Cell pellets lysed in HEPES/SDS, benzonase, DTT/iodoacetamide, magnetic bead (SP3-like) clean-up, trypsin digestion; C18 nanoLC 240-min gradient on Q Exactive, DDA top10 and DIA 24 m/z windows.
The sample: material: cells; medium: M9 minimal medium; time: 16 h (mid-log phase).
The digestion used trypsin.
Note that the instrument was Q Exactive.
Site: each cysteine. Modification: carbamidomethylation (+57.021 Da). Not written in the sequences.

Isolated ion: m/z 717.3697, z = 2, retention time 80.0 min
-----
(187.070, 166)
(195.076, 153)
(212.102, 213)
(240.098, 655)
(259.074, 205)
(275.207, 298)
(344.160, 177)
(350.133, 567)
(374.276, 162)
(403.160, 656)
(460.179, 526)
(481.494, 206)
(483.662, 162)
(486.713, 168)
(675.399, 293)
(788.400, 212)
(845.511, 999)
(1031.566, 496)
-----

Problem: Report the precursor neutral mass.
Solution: 1432.725 Da [(m/z − 1.00728) × 2].

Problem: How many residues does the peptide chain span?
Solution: Residues: 13.

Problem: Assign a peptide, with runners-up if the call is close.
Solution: [-17.0265]-QQYGEGIATEVKK
Est. probability: 99%
Next best: none in contention

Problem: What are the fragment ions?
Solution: 845.511 [y8], 403.160 [b3], 240.098 [b2], 350.133 [internal YGE], 460.179 [b4], 1031.566 [y10], 275.207 [y2], 675.399 [y6], 212.102 [a2], 187.070 [internal GE], 374.276 [y3]

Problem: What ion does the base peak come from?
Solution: The peak at m/z 845.511 is y8: the last 8 residues (GIATEVKK), charge 1+.

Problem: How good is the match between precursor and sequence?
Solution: theoretical_mz=717.3672; error=+3.5 ppm.

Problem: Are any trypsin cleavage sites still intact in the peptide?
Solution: Number missed: 1, directly after K12.

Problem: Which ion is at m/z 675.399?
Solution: m/z 675.399: y6, the last 6 residues (ATEVKK), charge 1+.